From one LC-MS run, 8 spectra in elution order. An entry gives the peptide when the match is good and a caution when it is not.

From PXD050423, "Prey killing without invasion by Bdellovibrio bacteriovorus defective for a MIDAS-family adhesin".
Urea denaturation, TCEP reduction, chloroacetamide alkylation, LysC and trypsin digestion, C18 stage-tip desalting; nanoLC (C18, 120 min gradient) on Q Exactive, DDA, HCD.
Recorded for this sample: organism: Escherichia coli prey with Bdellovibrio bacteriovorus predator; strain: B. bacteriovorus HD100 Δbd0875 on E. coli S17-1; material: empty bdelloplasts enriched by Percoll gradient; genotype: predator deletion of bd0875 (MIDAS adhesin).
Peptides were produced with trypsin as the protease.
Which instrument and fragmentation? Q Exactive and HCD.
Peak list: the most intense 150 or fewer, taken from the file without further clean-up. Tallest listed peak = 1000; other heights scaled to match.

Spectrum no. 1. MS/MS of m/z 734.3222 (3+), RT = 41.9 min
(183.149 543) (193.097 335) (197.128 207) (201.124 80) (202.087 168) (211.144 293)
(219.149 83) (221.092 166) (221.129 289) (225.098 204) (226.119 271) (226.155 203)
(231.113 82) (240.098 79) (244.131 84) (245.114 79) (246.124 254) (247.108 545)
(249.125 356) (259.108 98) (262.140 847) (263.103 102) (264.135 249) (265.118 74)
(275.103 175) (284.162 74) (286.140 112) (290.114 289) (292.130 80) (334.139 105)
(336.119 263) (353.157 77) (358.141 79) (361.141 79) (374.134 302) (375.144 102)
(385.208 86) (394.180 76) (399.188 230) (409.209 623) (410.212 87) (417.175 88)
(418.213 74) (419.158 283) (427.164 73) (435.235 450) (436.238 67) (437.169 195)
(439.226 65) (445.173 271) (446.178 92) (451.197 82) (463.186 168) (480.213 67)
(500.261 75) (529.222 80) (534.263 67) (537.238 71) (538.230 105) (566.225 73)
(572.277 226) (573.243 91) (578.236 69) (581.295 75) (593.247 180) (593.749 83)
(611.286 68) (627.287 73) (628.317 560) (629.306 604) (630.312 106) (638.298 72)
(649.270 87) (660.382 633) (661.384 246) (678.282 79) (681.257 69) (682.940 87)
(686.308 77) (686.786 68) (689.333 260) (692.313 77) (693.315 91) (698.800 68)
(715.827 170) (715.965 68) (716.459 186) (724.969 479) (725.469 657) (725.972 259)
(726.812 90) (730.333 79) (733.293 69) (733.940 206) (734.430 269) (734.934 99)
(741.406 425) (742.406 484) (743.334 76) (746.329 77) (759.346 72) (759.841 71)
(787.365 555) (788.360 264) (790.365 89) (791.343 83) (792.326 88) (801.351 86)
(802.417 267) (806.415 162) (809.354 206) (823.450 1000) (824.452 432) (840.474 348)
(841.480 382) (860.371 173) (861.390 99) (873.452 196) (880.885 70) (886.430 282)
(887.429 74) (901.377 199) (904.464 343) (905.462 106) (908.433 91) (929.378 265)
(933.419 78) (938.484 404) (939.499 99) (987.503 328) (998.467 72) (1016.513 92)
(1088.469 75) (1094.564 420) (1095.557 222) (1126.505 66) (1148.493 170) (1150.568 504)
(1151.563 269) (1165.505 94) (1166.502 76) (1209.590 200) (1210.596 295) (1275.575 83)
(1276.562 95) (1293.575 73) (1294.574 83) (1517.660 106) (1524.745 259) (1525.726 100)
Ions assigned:
221.092	y3(2+)
1094.564	y9
1209.590	y10
880.885	y14(2+)
1210.596	y10 isotope
Sequence: YYGGC(cam)EYVDIVEQLAIDR with a calcium ion in place of two protons (+37.947 Da) (unlocalised)
Probability correct: 25%
Next best: something unlisted (prob. 75%)

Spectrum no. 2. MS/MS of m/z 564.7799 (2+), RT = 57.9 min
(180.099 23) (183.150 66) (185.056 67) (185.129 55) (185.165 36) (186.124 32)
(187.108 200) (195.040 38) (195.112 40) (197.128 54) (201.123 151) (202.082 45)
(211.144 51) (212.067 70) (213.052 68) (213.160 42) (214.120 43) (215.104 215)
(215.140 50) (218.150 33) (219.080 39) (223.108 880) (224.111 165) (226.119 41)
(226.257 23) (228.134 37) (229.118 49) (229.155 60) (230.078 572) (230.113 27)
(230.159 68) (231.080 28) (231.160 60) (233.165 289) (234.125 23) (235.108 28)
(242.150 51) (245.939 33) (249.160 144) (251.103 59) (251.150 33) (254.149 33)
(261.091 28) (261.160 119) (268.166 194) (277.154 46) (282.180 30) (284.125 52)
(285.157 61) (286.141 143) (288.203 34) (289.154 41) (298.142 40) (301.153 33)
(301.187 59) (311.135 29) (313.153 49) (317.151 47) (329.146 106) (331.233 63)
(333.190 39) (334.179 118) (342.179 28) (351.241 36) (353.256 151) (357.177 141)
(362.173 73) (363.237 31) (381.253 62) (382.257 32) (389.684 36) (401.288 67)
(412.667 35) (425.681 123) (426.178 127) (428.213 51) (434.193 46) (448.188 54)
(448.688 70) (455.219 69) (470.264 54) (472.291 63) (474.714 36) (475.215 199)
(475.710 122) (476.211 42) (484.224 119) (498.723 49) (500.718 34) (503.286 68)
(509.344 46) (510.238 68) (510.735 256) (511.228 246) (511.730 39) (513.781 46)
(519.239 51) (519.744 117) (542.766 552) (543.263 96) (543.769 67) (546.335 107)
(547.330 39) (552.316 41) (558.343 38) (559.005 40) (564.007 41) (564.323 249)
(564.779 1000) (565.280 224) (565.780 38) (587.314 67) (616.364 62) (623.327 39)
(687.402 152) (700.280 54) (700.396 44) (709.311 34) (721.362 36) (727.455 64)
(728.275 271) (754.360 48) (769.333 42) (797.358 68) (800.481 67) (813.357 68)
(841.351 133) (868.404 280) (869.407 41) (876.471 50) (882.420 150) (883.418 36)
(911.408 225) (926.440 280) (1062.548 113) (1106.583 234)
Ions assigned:
288.203	y2
401.288	y3
552.316	y4
342.179	y5(2+)
201.123	b2
728.275	b6
841.351	b7
797.358	y6-NH3
911.408	y7-NH3
298.142	b3-NH3
700.280	a6
813.357	a7
564.779	p(2+)
565.280	p(2+) isotope
565.780	p(2+) 2nd isotope
Sequence: TVNMMELIR with a sodium ion in place of a proton (+21.982 Da); the site is not settled
Probability correct: 40%
Next best: something unlisted (prob. 60%)

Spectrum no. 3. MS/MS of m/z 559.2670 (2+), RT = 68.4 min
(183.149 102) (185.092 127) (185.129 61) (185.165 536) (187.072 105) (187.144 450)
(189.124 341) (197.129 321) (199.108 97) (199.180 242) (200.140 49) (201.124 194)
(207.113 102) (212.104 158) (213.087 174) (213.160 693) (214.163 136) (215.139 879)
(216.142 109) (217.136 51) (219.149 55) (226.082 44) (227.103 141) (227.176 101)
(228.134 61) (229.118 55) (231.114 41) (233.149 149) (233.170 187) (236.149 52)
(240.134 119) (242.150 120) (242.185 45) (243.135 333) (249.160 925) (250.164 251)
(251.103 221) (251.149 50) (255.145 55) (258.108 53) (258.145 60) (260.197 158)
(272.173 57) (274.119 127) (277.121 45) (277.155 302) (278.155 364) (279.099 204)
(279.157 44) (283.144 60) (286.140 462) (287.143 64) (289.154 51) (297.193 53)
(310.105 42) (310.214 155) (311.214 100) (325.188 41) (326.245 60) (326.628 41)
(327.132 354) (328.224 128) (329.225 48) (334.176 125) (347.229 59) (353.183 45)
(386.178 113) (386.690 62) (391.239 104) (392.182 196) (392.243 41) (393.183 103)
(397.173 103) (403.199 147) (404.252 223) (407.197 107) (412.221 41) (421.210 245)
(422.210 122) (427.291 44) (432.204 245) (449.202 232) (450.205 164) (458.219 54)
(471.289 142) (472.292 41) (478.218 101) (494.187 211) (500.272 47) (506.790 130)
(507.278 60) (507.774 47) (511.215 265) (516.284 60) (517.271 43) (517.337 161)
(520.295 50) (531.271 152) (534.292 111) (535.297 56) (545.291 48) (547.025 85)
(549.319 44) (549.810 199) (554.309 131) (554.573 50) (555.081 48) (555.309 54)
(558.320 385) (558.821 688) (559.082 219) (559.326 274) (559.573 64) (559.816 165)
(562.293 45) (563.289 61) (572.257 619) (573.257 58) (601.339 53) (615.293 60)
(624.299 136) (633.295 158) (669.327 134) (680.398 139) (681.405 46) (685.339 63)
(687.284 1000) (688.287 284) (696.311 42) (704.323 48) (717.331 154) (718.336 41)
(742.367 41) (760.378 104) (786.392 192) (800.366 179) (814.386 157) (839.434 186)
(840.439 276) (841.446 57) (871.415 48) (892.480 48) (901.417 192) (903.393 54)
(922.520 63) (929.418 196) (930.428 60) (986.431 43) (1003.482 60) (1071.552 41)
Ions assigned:
189.124	y2
458.219	b3
572.257	b4
687.284	b5
800.366	b6
929.418	b7
986.431	b8
392.182	b6-NH3(2+)
274.119	a2
901.417	a7
573.257	b4 isotope
688.287	b5 isotope
930.428	b7 isotope
Sequence: DWRNDIEGL
Probability correct: 55%
Next best: something unlisted (prob. 45%)

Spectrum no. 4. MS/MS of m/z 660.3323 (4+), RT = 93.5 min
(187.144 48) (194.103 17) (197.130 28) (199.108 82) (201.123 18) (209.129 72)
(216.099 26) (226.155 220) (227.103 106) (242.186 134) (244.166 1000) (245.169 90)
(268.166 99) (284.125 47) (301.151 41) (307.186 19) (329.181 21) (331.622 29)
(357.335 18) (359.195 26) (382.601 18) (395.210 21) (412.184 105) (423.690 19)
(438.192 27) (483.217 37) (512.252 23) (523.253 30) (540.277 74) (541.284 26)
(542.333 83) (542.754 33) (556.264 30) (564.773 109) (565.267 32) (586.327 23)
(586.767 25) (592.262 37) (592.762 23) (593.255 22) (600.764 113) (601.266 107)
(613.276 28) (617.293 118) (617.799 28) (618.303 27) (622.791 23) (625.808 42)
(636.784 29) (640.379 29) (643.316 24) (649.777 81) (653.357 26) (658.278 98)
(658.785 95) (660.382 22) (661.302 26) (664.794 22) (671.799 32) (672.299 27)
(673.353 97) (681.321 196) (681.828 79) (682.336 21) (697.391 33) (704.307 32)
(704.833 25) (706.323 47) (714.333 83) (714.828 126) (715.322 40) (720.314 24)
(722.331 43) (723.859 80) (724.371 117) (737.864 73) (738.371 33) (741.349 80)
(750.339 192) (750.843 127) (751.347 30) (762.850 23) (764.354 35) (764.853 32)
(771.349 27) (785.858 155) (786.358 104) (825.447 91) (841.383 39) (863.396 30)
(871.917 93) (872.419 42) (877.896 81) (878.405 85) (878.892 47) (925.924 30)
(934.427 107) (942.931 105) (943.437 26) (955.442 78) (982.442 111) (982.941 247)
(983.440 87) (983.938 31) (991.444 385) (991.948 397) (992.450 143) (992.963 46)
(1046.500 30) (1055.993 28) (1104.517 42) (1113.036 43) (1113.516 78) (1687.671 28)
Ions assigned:
244.166	y2
359.195	y3
586.327	y5
673.353	y6
871.917	y15(2+)
1113.036	y20(2+)
640.379	b6
697.391	b7
825.447	b8
617.293	b12(2+)
681.321	b13(2+)
737.864	b14(2+)
226.155	y2-H2O
771.349	y13-NH3(2+)
863.396	y15-NH3(2+)
1055.993	y19-NH3(2+)
1104.517	y20-NH3(2+)
268.166	b3-H2O
284.125	internal-PEG
329.181	internal-SQL
412.184	internal-PEGQ
483.217	internal-PEGQA
245.169	y2 isotope
617.799	b12(2+) isotope
618.303	b12(2+) 2nd isotope
681.828	b13(2+) isotope
682.336	b13(2+) 2nd isotope
738.371	b14(2+) isotope
872.419	y15(2+) isotope
Sequence: ATLKPEGQAALDQLYSQLSNLDPK plus a calcium ion in place of two protons (+37.947 Da), site not determined
Probability correct: 90%

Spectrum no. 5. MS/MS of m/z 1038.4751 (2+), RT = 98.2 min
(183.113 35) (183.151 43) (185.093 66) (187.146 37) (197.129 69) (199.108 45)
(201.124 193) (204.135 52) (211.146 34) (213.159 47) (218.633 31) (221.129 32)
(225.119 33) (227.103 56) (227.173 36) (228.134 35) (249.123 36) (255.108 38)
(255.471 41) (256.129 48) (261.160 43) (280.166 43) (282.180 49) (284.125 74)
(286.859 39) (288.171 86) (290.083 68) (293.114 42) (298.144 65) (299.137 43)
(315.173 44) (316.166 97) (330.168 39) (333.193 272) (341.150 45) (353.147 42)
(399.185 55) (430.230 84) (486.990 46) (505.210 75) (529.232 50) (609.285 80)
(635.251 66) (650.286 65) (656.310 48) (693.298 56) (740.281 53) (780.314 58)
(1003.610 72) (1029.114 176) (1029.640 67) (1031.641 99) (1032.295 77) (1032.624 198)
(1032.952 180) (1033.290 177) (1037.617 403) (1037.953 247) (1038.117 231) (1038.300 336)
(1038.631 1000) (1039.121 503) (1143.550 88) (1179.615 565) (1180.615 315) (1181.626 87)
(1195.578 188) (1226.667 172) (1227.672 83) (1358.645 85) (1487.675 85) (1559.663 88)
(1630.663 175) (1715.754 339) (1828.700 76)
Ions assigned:
333.193	y2
1195.578	y10
1358.645	y11
1487.675	y12
201.124	b2
330.168	b3
1559.663	b13
1630.663	b14
316.166	y2-NH3
183.113	b2-H2O
Sequence: SLEC(cam)VEYPELGMEAIWK with a sodium ion in place of a proton (+21.982 Da) (unlocalised)
Probability correct: 90%

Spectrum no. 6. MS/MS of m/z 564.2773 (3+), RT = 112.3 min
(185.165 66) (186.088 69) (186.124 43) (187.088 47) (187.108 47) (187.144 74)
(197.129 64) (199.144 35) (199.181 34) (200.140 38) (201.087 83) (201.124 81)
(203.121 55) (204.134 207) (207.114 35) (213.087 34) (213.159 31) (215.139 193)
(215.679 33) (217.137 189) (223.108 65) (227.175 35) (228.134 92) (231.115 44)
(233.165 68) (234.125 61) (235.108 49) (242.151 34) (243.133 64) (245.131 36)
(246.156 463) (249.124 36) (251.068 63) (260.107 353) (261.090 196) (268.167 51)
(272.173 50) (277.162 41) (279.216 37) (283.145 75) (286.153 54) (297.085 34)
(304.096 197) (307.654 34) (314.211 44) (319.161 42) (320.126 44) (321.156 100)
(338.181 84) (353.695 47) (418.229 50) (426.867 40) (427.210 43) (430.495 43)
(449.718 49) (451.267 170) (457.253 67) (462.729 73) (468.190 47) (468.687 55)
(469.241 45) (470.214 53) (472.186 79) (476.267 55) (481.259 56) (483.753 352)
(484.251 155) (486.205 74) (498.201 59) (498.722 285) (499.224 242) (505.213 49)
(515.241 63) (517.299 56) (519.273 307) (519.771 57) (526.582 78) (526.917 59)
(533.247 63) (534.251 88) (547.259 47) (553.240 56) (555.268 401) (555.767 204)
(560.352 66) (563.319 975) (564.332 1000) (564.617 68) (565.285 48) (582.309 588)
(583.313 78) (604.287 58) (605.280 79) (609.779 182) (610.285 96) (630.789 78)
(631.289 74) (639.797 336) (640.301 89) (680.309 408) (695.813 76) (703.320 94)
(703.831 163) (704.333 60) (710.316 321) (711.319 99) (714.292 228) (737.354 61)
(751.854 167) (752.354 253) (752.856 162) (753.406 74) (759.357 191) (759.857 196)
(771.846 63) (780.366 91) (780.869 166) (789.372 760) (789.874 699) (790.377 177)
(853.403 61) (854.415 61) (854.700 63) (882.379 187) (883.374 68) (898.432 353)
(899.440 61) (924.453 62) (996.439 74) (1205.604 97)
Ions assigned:
338.181	y2
451.267	y3
582.309	y4
498.201	y7(2+)
639.797	y10(2+)
789.372	y13(2+)
526.582	y13(3+)
321.156	y2-NH3
283.145	y4-NH3(2+)
630.789	y10-H2O(2+)
695.813	y11-NH3(2+)
751.854	y12-H2O(2+)
752.354	y12-NH3(2+)
780.366	y13-H2O(2+)
268.167	internal-GLP
526.917	y13(3+) isotope
583.313	y4 isotope
631.289	y10-H2O(2+) isotope
640.301	y10(2+) isotope
752.856	y12-NH3(2+) isotope
780.869	y13-H2O(2+) isotope
789.874	y13(2+) isotope
790.377	y13(2+) 2nd isotope
Sequence: IGLELGLPYDMLYR with a calcium ion in place of two protons (+37.947 Da) (unlocalised)
Probability correct: 40%
Next best: something unlisted (prob. 60%)

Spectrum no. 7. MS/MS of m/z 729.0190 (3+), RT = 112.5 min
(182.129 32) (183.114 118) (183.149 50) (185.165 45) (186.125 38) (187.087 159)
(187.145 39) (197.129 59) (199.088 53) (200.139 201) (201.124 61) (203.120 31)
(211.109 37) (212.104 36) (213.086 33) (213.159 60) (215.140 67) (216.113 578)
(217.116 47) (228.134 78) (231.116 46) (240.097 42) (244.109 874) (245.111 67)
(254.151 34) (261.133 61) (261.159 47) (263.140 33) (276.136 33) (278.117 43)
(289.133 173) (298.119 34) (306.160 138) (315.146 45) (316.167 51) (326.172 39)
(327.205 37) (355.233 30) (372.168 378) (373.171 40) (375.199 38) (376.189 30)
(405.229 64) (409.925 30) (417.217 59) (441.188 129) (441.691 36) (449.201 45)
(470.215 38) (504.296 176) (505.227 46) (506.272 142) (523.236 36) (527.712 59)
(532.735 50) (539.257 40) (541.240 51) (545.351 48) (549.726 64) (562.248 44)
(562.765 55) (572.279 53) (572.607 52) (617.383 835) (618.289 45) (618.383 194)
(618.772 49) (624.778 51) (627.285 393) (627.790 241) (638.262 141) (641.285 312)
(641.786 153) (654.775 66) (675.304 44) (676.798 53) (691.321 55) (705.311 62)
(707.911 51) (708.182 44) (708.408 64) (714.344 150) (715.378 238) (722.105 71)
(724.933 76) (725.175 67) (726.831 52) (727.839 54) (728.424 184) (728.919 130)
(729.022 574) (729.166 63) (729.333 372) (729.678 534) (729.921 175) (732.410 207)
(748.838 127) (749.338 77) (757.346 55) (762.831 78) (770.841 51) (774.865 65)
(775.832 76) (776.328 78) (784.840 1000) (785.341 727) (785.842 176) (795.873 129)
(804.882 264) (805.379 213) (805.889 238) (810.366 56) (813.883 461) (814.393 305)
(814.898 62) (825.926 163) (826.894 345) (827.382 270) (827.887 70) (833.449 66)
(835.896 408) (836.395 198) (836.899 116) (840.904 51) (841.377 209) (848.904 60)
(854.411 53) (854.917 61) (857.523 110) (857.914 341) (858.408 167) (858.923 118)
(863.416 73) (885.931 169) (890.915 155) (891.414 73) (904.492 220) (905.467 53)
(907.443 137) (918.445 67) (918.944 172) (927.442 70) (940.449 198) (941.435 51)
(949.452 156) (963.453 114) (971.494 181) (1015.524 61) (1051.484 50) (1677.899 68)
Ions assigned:
306.160	y2
405.229	y3
203.120	y3(2+)
504.296	y4
617.383	y5
732.410	y6
833.449	y7
904.492	y8
857.914	y16(2+)
907.443	y17(2+)
244.109	b2
372.168	b3
289.133	y2-NH3
715.378	y6-NH3
848.904	y16-H2O(2+)
216.113	a2
729.022	p(3+)
228.134	internal-LGG
316.167	internal-PAF
417.217	internal-PAFT
217.116	a2 isotope
245.111	b2 isotope
373.171	b3 isotope
618.383	y5 isotope
858.408	y16(2+) isotope
Sequence: GWQVPAFTLGGEATDIVVMR, carrying a potassium ion in place of a proton (+37.956 Da) at an undetermined site
Probability correct: 90%

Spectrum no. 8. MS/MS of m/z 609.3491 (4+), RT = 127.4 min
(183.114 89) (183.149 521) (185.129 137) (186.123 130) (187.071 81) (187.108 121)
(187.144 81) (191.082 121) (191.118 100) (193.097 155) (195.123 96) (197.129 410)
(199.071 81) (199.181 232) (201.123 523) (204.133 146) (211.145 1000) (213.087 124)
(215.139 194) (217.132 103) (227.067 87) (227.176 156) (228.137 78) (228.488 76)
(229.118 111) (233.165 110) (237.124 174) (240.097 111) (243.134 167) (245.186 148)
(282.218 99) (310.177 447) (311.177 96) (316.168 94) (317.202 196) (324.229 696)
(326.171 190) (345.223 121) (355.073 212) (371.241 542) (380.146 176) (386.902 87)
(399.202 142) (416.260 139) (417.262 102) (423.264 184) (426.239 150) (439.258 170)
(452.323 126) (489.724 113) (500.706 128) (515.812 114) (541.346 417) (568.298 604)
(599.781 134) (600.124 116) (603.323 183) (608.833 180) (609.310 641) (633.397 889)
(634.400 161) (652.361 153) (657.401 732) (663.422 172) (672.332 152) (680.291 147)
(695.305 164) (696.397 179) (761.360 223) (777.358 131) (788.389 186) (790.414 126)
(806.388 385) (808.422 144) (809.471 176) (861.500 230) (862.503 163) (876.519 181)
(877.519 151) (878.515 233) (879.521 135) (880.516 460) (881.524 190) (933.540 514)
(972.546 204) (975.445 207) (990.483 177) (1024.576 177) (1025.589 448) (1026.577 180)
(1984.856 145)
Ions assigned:
310.177	y2
423.264	y3
633.397	y5
317.202	y5(2+)
1024.576	y8
185.129	b2
880.516	b8
197.129	b4-NH3(2+)
696.397	b13-H2O(2+)
311.177	y2 isotope
634.400	y5 isotope
881.524	b8 isotope
Sequence: AIKPLIEDIPAFTYDLPLLYK as its M+1 isotope
Probability correct: 90%
Modified residues: none